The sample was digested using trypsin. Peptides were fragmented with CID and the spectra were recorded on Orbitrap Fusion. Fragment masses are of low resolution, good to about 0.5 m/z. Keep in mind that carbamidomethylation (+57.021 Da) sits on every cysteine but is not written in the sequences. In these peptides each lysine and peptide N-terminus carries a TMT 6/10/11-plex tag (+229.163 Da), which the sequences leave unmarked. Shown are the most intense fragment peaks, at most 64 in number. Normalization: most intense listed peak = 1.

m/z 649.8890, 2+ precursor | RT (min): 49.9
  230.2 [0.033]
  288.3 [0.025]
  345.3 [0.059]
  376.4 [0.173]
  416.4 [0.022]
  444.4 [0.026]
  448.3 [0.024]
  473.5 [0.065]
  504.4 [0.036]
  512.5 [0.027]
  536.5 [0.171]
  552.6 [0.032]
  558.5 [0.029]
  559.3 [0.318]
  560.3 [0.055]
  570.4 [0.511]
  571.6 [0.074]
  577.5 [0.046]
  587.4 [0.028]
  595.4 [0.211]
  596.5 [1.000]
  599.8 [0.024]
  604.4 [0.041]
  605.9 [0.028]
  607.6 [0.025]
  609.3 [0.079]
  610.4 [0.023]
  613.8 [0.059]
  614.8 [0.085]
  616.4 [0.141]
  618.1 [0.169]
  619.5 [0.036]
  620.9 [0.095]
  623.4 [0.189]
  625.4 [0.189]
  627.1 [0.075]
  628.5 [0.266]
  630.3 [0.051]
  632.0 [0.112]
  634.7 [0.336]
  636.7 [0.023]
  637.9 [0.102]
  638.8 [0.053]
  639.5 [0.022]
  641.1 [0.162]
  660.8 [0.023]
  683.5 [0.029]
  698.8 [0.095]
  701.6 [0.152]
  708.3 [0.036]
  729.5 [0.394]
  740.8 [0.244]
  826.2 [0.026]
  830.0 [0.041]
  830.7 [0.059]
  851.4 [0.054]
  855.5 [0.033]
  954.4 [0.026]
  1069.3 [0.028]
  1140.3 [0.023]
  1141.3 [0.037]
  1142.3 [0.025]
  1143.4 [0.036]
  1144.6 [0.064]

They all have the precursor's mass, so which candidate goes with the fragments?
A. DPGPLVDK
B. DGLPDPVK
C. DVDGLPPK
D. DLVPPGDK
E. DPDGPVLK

C, that is, DVDGLPPK. b and y ions matched to peaks: 4 for A, 3 for B, 13 for C, 3 for D and 4 for E.

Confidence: 0.99
Assignments:
570.4	y3
729.5	b5
559.3	b3
740.8	y5
376.4	y1
641.1	precursor-H2O(2+)
616.4	b4
571.6	y3 iso1
473.5	y2
345.3	b1
560.3	b3 iso1
683.5	y4
444.4	b2
416.4	a2